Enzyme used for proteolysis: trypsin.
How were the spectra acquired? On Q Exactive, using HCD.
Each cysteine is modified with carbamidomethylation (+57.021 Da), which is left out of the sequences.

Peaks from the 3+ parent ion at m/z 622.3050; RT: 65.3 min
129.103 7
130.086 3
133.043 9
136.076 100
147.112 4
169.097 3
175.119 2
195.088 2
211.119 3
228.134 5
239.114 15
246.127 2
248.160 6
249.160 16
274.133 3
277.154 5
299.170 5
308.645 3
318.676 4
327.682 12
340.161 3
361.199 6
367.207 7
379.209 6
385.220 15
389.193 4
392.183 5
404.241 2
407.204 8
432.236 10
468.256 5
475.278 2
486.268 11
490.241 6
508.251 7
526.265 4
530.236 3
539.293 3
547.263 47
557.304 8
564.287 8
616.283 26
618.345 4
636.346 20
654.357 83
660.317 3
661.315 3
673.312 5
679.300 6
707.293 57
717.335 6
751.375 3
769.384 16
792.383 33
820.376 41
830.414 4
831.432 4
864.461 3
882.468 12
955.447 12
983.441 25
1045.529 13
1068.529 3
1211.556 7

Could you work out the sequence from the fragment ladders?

Precursor at m/z 622.3050 and 3+, hence neutral mass 1863.893 Da.

y series, read from the C-terminus, beginning at water plus a proton (19.018):
y1 147.112: +128.094 = K
y2 248.160: +101.048 = T
y3 385.220: +137.060 = H
y4 486.268: +101.048 = T
y5 557.304: +71.036 = A
y6 654.357: +97.053 = P
y7 769.384: +115.027 = D
y8 882.468: +113.084 = L/I
y9 1045.529: +163.061 = Y
Difference between MH+ and the last y ion: 819.37 = residues not identified by this step

The b series is read from the N-terminus and starts from a proton (1.007):
b? 361.199: +360.192 = residues not identified by this step
b? 432.236: +71.037 = A
b? 547.263: +115.027 = D
b? 707.293: +160.030 = C(+57.02)
b? 820.376: +113.083 = L/I
b? 983.441: +163.065 = Y
b? 1211.556: +228.115 = tentatively D + L/I, or E + V, order unknown

Partial sequence: {360.192}ADCLYLDPATHTK. Read L as L or I.

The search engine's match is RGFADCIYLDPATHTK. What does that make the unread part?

- RGF: calculated 360.191, observed 360.192
Peptide mass: 1863.894 Da (calculated).

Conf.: high
Ion assignments: 147.11: y1, 248.16: y2, 385.22: y3, 486.27: y4, 557.30: y5, 654.36: y6, 327.68: y6 2+, 769.38: y7, 882.47: y8, 1045.53: y9, 717.34: y12 2+, 361.20: b3, 432.24: b4, 547.26: b5, 274.13: b5 2+, 707.29: b6, 820.38: b7, 983.44: b8, 1211.56: b10, 129.10: y1-H2O, 130.09: y1-NH3, 367.21: y3-H2O, 468.26: y4-H2O, 539.29: y5-H2O, 636.35: y6-H2O, 318.68: y6-H2O 2+, 751.38: y7-H2O, 864.46: y8-H2O, 530.24: b5-NH3, 404.24: a4, 679.30: a6, 792.38: a7, 955.45: a8, 169.10: int PA, 211.12: int TH-CO, 239.11: int TH, 249.16: int IY-CO, 277.15: int IY, 340.16: int THT, 392.18: int YLD, 407.20: int PATH, 508.25: int PATHT, 133.04: immonium C(cam), 136.08: immonium Y